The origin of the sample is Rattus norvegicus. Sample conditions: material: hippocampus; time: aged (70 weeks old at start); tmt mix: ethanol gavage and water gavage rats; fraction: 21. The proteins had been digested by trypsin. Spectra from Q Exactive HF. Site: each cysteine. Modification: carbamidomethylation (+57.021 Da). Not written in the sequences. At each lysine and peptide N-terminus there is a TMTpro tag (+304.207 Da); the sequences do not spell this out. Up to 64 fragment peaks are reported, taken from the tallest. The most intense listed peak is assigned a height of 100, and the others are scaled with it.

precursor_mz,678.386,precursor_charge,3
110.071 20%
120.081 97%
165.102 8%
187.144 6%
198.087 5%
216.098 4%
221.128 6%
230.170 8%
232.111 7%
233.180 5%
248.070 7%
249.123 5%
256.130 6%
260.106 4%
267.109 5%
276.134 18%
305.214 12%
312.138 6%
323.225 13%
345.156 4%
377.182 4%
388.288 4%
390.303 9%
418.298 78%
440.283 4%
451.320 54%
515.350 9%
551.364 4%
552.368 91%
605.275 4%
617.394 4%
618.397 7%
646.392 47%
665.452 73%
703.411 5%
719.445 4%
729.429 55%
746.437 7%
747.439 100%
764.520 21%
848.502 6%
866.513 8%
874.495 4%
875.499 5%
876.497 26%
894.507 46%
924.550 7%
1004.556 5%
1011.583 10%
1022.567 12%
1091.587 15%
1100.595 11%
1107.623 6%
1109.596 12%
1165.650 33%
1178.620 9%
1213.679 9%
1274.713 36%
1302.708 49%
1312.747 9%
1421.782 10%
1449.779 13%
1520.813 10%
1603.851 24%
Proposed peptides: {"LPMTFQSCVITK": "99%"}
Elemental formula: C79[13C]14H155N17[15N]4O24S2 | Share of listed intensity explained: 71% | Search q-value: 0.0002 | From protein: Thrombospondin type-1 domain-containing protein 7A (Thsd7a, F1MA97) | Residues: 337-348 | Observed mass: 2032.136 Da | Residues the ladder does not order: none
Ions assigned: {"imm. F": 120.081, "int(QS-H2O)": 198.087, "int(QS)": 216.098, "int(TF-CO)": 221.128, "int(CV-CO)": 232.111, "int(SC)": 248.070, "int(TF)": 249.123, "int(CV)": 260.106, "int(FQ)": 276.134, "cleaved tag": 305.214, "int(TFQ)": 377.182, "a1": 390.303, "b1": 418.298, "y1": 451.320, "b2": 515.350, "y2": 552.368, "int(PMTFQ)": 605.275, "a3": 618.397, "b3": 646.392, "y3": 665.452, "a4": 719.445, "b4-H2O": 729.429, "b4": 747.439, "y4": 764.520, "a5": 866.513, "b5-H2O": 876.497, "b5": 894.507, "y5": 924.550, "b6-H2O": 1004.556, "y6": 1011.583, "b6": 1022.567, "b7-H2O": 1091.587, "b7": 1109.596}